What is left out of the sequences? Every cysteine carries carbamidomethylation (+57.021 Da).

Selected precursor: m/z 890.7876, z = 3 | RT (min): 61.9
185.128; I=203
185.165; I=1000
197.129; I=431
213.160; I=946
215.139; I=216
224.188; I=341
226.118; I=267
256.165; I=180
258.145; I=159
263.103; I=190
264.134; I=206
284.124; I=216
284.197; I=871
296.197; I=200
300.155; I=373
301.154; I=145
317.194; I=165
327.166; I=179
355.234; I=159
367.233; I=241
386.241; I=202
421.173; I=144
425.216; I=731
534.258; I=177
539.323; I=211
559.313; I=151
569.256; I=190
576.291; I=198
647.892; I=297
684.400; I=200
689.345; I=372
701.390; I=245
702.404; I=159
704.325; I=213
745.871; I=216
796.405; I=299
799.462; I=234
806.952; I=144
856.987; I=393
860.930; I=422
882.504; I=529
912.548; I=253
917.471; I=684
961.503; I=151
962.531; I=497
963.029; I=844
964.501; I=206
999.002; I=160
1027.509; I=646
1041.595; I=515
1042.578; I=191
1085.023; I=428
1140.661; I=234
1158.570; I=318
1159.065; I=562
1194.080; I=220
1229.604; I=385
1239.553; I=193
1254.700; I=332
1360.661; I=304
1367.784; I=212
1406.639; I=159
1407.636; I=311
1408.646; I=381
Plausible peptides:
#1 VLAAFDGYLETLPESSLARPDSYR (0.99)
Modified residues: none
Calculated mass: 2669.3337 Da
Precursor error: +2.7 ppm
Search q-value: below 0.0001
Species: Streptomyces peucetius
Measured neutral mass: 2669.341 Da
Order taken from the database: V1-L2, P13-E14, S15-D21, S22-R24
Fragment ions:
185.128; I=203 [int. LA]
185.165; I=1000 [a2]
197.129; I=431 [int. TL-H2O]
213.160; I=946 [b2]
215.139; I=216 [int. TL]
224.188; I=341 [none]
226.118; I=267 [none]
256.165; I=180 [int. LAA]
258.145; I=159 [none]
263.103; I=190 [int. FD]
264.134; I=206 [none]
284.124; I=216 [none]
284.197; I=871 [b3]
296.197; I=200 [none]
300.155; I=373 [none]
301.154; I=145 [none]
317.194; I=165 [none]
327.166; I=179 [none]
355.234; I=159 [b4]
367.233; I=241 [none]
386.241; I=202 [none]
421.173; I=144 [none]
425.216; I=731 [y3]
534.258; I=177 [none]
539.323; I=211 [none]
559.313; I=151 [none]
569.256; I=190 [none]
576.291; I=198 [y10^2]
647.892; I=297 [none]
684.400; I=200 [none]
689.345; I=372 [y12^2]
701.390; I=245 [none]
702.404; I=159 [none]
704.325; I=213 [none]
745.871; I=216 [y13^2]
796.405; I=299 [y14^2]
799.462; I=234 [none]
806.952; I=144 [none]
856.987; I=393 [none]
860.930; I=422 [y15^2]
882.504; I=529 [none]
912.548; I=253 [none]
917.471; I=684 [y16^2]
961.503; I=151 [none]
962.531; I=497 [none]
963.029; I=844 [none]
964.501; I=206 [none]
999.002; I=160 [y17^2]
1027.509; I=646 [y18^2]
1041.595; I=515 [none]
1042.578; I=191 [none]
1085.023; I=428 [y19^2]
1140.661; I=234 [none]
1158.570; I=318 [y20^2]
1159.065; I=562 [y20^2 iso1]
1194.080; I=220 [y21^2]
1229.604; I=385 [y22^2]
1239.553; I=193 [none]
1254.700; I=332 [none]
1360.661; I=304 [y12-NH3]
1367.784; I=212 [none]
1406.639; I=159 [none]
1407.636; I=311 [none]
1408.646; I=381 [none]
Looks chimeric with: GVSGILNVEITPEVVVR/2 at m/z 891.02, with 799.462 [y7], 912.548 [y8], 1041.595 [y9], 1140.661 [y10], 1254.700 [y11], 1367.784 [y12]

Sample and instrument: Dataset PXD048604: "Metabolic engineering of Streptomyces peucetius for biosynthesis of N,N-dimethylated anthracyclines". Species of origin: Streptomyces peucetius subsp. caesius. The protein sample was treated with trypsin for digestion. Instrument: Q Exactive HF (fragmentation by HCD).